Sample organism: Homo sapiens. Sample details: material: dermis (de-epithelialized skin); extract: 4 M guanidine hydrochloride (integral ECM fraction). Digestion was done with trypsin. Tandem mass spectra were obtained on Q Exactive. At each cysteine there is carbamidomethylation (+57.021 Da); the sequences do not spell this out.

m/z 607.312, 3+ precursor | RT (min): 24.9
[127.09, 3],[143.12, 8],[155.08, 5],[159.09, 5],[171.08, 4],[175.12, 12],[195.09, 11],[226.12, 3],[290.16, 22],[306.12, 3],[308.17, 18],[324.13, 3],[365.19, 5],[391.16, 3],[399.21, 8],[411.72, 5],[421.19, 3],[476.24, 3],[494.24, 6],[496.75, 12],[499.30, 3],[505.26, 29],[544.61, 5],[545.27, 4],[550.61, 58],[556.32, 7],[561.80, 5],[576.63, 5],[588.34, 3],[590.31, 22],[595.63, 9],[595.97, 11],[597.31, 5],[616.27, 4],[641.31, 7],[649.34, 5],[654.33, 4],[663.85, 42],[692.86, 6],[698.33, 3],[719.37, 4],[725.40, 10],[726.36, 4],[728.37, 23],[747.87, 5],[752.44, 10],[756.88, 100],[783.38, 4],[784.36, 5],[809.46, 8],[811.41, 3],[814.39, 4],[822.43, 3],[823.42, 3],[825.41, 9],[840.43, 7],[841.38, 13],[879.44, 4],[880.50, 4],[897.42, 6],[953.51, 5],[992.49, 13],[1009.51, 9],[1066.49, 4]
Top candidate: GLHGEFGLP[Oxidation]GPAGPRGER
Confidence: 40%
Also possible: something else, 60%
Neutral mass: 1818.914 Da
Assigned peaks:
| m/z | ion |
|---|---|
| 127.09 | int. GP-28 |
| 143.12 | a2 |
| 155.08 | int. GP |
| 171.08 | int. P[Oxidation]G |
| 175.12 | y1 |
| 195.09 | int. HG |
| 226.12 | int. GPA |
| 290.16 | b3-18 |
| 306.12 | int. HGE-18 |
| 308.17 | b3 |
| 324.13 | int. HGE |
| 365.19 | b4 |
| 391.16 | int. GEFG |
| 411.72 | y8-17^2 |
| 494.24 | b5 |
| 496.75 | y10-17^2 |
| 505.26 | y10^2 |
| 550.61 | y16^3 |
| 561.80 | y11^2 |
| 590.31 | y12^2 |
| 597.31 | y5-17 |
| 641.31 | b6 |
| 654.33 | y6-17 |
| 663.85 | y13^2 |
| 698.33 | b7 |
| 719.37 | y14-18^2 |
| 728.37 | y14^2 |
| 747.87 | y15-18^2 |
| 756.88 | y15^2 |
| 811.41 | b8 |
| 822.43 | y8-17 |
| 825.41 | y16^2 |
| 879.44 | y9-17 |
| 992.49 | y10-17 |
| 1009.51 | y10 |